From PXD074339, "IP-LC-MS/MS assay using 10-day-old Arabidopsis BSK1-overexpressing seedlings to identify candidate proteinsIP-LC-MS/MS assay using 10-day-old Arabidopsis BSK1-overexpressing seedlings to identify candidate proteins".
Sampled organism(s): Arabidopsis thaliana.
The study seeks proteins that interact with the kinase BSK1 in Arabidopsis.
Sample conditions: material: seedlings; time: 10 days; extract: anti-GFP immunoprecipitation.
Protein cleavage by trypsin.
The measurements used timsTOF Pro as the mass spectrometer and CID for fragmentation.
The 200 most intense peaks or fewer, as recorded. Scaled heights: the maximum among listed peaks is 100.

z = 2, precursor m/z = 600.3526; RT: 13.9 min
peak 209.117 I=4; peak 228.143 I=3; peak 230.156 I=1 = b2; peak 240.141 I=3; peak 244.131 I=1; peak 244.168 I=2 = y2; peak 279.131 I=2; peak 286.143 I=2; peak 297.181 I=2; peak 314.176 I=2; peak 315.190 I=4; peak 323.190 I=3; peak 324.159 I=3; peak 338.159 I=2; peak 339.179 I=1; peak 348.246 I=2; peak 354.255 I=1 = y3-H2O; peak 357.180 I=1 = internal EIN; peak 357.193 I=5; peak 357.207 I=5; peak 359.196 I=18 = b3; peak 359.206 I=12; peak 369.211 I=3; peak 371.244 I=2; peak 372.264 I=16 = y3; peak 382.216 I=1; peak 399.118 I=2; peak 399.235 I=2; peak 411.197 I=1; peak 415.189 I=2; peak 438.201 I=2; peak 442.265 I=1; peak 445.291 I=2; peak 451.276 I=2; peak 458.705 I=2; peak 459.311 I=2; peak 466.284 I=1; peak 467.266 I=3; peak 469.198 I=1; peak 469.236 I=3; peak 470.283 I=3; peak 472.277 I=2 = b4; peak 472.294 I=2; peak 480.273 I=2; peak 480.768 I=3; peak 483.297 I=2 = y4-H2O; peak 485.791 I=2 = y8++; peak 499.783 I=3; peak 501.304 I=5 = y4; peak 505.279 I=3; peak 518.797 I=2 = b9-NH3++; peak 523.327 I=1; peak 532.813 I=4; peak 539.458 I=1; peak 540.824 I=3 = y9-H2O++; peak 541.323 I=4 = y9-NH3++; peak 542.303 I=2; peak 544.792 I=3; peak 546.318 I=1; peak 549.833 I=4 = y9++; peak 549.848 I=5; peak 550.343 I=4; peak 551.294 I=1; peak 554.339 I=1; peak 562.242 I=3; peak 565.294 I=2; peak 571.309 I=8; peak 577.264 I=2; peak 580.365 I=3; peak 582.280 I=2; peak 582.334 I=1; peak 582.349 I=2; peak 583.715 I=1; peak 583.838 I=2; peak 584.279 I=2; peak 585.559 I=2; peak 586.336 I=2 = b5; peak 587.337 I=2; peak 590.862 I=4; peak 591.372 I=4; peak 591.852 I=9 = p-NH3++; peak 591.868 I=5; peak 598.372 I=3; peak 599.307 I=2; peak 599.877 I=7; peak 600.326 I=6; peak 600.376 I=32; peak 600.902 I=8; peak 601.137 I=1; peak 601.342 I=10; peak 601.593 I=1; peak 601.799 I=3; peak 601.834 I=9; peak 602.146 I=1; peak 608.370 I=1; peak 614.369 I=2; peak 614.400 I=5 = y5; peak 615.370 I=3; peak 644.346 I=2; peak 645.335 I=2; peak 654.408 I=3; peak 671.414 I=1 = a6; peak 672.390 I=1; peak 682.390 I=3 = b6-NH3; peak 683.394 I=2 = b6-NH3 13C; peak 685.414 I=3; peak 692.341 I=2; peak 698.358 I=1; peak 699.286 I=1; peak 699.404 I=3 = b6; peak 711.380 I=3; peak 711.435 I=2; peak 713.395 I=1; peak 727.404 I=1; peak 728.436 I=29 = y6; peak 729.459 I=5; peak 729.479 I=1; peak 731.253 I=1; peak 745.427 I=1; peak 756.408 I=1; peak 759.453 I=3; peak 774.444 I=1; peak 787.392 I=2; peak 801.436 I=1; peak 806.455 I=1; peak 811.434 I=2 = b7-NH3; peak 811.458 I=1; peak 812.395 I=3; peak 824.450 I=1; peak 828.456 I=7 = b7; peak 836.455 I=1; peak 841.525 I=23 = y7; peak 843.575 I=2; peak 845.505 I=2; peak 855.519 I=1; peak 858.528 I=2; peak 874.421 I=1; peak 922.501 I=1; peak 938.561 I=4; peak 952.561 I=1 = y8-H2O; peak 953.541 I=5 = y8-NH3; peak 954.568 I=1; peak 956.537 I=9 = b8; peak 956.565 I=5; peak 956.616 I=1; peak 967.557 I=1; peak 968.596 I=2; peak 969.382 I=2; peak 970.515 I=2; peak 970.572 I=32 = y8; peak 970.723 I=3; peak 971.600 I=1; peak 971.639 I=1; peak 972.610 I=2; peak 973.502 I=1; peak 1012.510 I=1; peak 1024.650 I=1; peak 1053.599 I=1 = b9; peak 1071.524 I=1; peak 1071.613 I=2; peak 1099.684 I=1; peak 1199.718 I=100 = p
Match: TKEINLEKPK
Reliability: very high
Lower-ranked matches: none close
Modified residues: none; Molecular formula: C53H94N14O17; Error: -1.2 ppm; Intensity explained: 47%; Source protein: Protein CHLORORESPIRATORY REDUCTION 41, chloroplastic (CRR41, Q9C685); Location: 101-110; Taxon: Arabidopsis thaliana; Precursor neutral mass: 1198.691 Da; Stretches of unproven order: none